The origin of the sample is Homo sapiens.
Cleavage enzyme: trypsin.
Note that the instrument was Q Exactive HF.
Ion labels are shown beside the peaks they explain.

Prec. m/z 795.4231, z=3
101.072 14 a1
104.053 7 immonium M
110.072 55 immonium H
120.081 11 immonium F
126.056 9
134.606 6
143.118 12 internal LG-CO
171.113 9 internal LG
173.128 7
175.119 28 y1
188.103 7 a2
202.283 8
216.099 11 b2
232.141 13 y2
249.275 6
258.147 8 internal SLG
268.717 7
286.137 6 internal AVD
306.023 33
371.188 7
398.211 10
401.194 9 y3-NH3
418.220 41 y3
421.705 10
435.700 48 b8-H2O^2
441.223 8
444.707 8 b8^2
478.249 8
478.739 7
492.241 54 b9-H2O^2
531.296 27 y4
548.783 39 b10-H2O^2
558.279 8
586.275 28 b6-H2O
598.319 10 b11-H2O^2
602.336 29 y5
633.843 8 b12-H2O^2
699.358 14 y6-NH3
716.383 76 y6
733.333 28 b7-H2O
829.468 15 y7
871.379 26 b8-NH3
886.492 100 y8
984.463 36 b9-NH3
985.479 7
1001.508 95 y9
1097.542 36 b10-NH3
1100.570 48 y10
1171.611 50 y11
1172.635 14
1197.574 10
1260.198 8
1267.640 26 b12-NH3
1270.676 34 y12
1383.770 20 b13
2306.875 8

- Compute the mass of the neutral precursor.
  Computed: 2383.247 Da. Method: (m/z − 1.00728) × 3.

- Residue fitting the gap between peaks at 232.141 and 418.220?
  Gap 186.079: tryptophan (W), residue mass 186.079.

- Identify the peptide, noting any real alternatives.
  * QSSLGMFHLLVAVDGINALWGR 99%

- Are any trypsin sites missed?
  No.

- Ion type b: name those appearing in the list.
  b2, b8 and b13.

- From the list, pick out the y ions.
  y1, y2, y3, y4, y5, y6, y7, y8, y9, y10, y11 and y12.

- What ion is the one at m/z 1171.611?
  m/z 1171.611 is due to y11, that is, the last 11 residues (AVDGINALWGR), charge 1+.